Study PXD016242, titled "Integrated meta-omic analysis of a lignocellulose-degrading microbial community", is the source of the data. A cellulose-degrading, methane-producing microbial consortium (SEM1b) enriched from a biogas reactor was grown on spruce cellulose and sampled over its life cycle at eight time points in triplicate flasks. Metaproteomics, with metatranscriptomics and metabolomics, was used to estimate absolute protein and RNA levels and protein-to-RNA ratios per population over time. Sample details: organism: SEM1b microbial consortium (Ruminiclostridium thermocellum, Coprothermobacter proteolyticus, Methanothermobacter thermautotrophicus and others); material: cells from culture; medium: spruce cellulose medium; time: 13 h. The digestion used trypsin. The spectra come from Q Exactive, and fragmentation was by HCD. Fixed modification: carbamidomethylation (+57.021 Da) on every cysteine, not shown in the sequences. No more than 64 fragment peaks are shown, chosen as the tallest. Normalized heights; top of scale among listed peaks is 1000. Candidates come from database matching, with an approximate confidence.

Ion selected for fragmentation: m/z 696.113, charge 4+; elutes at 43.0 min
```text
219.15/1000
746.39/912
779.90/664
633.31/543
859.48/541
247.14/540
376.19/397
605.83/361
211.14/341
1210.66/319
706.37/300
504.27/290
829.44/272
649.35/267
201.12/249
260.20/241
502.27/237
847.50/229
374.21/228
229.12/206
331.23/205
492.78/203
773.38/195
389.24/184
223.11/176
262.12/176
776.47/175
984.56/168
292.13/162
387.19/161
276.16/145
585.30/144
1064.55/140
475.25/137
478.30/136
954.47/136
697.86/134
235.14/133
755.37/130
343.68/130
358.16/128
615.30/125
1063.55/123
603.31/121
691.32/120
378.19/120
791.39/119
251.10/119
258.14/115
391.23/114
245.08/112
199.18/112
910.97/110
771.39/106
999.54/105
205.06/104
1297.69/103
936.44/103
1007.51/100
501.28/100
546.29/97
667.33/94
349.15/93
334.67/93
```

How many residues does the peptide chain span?
Its length is 25 residues.

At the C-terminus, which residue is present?
Lysine, i.e. K.

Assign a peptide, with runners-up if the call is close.
AVPIYQTTSYVFNSPEHAANLFALK
Confidence: 99%

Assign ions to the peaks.
y2 260.20; y3 331.23; y4 478.30; y7 776.47; y8 847.50; y9 984.56; y9++ 492.78; y11 1210.66; y11++ 605.83; y12 1297.69; y12++ 649.35; y13++ 706.37; y14++ 779.90; y15++ 829.44; y16++ 910.97; y13-NH3++ 697.86; y14-NH3++ 771.39; internal FNS 349.15; internal PIY 374.21; internal PIYQ 502.27; internal PIYQT 603.31